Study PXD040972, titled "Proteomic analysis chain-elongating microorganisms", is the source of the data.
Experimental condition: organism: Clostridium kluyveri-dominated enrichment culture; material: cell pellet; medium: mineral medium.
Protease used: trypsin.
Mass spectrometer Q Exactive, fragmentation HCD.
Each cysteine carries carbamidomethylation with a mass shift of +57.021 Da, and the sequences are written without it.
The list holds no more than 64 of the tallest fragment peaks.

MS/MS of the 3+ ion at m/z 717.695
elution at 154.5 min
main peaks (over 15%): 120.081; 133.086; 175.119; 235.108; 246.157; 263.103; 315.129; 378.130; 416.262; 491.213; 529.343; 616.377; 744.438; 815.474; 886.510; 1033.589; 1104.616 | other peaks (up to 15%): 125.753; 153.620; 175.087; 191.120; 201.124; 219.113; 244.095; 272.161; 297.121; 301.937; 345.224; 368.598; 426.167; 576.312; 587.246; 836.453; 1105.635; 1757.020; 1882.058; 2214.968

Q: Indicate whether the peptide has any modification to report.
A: No, nothing to report.

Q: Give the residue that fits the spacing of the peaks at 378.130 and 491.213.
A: A difference of 113.083 is observed; it matches leucine or isoleucine (L/I), residue mass 113.084.

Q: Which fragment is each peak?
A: 120.081 is imm(F), 175.119 is y1, 191.120 is int(AF-CO), 201.124 is int(SI), 219.113 is int(AF), 235.108 is a2, 244.095 is int(NE), 246.157 is y2, 263.103 is b2, 272.161 is int(SIA), 297.121 is int(EAN-H2O), 315.129 is int(EAN), 345.224 is y3, 378.130 is b3, 416.262 is y4, 491.213 is b4, 529.343 is y5, 616.377 is y6, 744.438 is y7, 815.474 is y8, 886.510 is y9, 1104.616 is y11

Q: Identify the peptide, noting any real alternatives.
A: DFDLIEANEAFAAQSIAVAR
Conf.: confident, 99%

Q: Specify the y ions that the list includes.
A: y1, y2, y3, y4, y5, y6, y7, y8, y9 and y11.